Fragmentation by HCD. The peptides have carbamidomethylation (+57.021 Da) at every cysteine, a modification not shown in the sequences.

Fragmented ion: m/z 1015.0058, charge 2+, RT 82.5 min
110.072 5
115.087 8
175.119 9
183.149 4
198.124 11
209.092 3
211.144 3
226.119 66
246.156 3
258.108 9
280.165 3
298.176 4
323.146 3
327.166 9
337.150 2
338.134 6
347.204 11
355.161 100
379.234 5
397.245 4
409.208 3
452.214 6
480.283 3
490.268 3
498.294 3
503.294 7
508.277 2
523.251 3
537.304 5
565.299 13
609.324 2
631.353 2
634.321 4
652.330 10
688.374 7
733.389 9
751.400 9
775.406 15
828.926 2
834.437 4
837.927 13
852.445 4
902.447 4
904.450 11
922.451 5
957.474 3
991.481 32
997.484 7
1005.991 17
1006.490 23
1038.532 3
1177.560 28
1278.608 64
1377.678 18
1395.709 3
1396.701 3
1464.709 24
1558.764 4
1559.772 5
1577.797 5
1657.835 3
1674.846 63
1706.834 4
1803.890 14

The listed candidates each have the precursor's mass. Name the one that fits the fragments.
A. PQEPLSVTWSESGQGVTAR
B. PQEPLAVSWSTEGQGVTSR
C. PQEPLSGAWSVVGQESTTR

Choice A (PQEPLSVTWSESGQGVTAR).

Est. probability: 99%
What each peak is:
- 175.12: y1
- 183.15: int(PL-CO)
- 198.12: a2
- 209.09: b2-NH3
- 211.14: int(PL)
- 226.12: b2
- 246.16: y2
- 258.11: int(QE)
- 280.17: int(PLS-H2O)
- 298.18: int(PLS)
- 327.17: a3
- 337.15: b3-H2O
- 338.13: b3-NH3
- 347.20: y3
- 355.16: b3
- 397.25: int(PLSV)
- 452.21: b4
- 498.29: int(PLSVT)
- 503.29: y5
- 537.30: a5
- 565.30: b5
- 631.35: y6
- 634.32: b6-H2O
- 652.33: b6
- 688.37: y7
- 733.39: b7-H2O
- 751.40: b7
- 775.41: y8
- 828.93: y16-H2O++
- 834.44: b8-H2O
- 837.93: y16++
- 852.45: b8
- 902.45: y17++
- 904.45: y9
- 957.47: y18-H2O++
- 991.48: y10
- 1005.99: precursor-H2O++
- 1006.49: precursor-NH3++
- 1038.53: b9
- 1177.56: y11
- 1278.61: y12
- 1377.68: y13
- 1464.71: y14
- 1559.77: y15-H2O
- 1577.80: y15
- 1674.85: y16
- 1803.89: y17